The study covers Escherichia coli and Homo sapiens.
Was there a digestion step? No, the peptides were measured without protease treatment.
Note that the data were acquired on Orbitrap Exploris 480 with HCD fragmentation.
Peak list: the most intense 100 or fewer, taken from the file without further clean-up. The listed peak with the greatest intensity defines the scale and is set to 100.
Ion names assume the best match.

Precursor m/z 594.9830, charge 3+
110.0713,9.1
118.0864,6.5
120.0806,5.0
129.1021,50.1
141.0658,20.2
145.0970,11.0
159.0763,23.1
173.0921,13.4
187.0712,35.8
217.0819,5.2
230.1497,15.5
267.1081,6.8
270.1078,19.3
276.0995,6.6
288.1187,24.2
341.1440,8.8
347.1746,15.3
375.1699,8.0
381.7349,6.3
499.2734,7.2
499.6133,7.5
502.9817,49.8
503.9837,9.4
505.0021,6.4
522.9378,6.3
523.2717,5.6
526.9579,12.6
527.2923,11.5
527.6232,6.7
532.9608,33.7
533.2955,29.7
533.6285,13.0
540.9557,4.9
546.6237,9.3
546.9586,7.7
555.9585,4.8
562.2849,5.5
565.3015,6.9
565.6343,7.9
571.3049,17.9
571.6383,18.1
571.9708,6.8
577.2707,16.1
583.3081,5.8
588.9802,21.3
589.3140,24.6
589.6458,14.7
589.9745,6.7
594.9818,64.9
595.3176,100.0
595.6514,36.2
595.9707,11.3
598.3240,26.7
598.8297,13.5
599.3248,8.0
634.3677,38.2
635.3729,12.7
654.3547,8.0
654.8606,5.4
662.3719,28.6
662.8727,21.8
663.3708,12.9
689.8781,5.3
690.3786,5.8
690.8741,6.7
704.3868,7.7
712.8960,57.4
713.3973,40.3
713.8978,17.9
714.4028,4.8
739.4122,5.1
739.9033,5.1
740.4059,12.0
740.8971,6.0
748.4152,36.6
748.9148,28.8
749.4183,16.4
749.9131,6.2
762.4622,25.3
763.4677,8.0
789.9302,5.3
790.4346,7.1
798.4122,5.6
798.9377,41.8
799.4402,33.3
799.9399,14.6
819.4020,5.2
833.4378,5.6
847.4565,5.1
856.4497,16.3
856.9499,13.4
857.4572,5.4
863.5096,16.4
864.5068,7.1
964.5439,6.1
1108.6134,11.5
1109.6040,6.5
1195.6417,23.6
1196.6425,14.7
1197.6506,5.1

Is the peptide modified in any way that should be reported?
No, none to report.

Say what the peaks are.
595.32 precursor+++ iso1; 594.98 precursor+++; 712.90 y13++; 798.94 y15++; 713.40 y13++ iso1; 634.37 y5; 748.42 y14++; 595.65 precursor+++ iso2; 187.07 b2; 532.96 y15+++; 799.44 y15++ iso1; 533.30 y15+++ iso1; 748.91 y14++ iso1; 662.37 y12++; 598.32 y11++; 762.46 y6; 589.31 precursor-H2O+++ iso1; 288.12 b3; 1195.64 y11; 159.08 a2; 662.87 y12++ iso1; 588.98 precursor-H2O+++; 270.11 b3-H2O; 571.64 y16+++ iso1; 713.90 y13++ iso2; 571.30 y16+++; 863.51 y7; 749.42 y14++ iso2; 856.45 y16++; 230.15 int(TK); 1196.64 y11 iso1; 589.65 precursor-H2O+++ iso2; 799.94 y15++ iso2; 598.83 y11++ iso1; 856.95 y16++ iso1; 173.09 int(TA); 533.63 y15+++ iso2; 663.37 y12++ iso2; 635.37 y5 iso1; 1108.61 y10; 145.10 int(TA-CO); 341.14 b4-H2O; 763.47 y6 iso1; 704.39 y13-NH3++; 790.43 y15-H2O++ iso1; 864.51 y7 iso1; 571.97 y16+++ iso2; 589.97 precursor-H2O+++ iso3; 118.09 y1; 381.73 y6++; 749.91 y14++ iso3; 833.44 b16++; 857.46 y16++ iso2; 789.93 y15-H2O++; 217.08 int(DT); 739.90 y14-NH3++; 739.41 y14-H2O++; 1197.65 y11 iso2; 120.08 Imm-F; 714.40 y13++ iso3

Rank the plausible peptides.
ADTATKSGSTTKNRFVV (high)